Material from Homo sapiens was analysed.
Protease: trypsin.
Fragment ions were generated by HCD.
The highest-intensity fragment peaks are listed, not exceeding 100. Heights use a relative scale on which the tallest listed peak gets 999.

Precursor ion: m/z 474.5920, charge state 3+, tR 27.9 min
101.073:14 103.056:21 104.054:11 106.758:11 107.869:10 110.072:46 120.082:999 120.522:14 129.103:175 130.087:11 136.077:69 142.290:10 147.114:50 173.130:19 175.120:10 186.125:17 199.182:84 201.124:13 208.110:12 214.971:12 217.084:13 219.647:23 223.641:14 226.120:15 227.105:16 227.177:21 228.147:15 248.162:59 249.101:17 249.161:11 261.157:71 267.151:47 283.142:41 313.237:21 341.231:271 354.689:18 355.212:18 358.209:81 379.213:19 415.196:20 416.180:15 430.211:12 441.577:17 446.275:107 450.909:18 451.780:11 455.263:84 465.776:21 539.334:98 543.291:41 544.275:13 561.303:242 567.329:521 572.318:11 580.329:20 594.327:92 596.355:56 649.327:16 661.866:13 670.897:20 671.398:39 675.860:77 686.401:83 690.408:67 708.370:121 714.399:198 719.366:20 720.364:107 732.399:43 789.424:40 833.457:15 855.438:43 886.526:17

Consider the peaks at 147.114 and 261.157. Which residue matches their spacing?
Observed 114.043, residue mass 114.043, matched to asparagine (N).

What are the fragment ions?
  147.114 y1 +K
  261.157 y2 +N
  446.275 y4 +GK
  223.641 y4++
  561.303 y5 +N[+0.9840]
  708.370 y6 +F
  354.689 y6++
  855.438 y7 +F
  228.147 b2 +RA
  341.231 b3 +L
  219.647 b4++ +P
  567.329 b5 +E
  714.399 b6 +F
  129.103 y1-H2O
  130.087 y1-NH3
  544.275 y5-NH3
  313.237 a3
  539.334 a5
  686.401 a6
  186.125 int(GK)
  227.105 int(PE)
  415.196 int(N[+0.9840]GKN)
  120.082 immonium F

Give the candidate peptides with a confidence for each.
RALPEFFN[+0.9840]GKNK
Match probability: 99%
Other contenders: none in contention

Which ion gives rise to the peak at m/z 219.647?
The peak at m/z 219.647 is assigned to b4++, which represents the first 4 residues (RALP), charge 2+.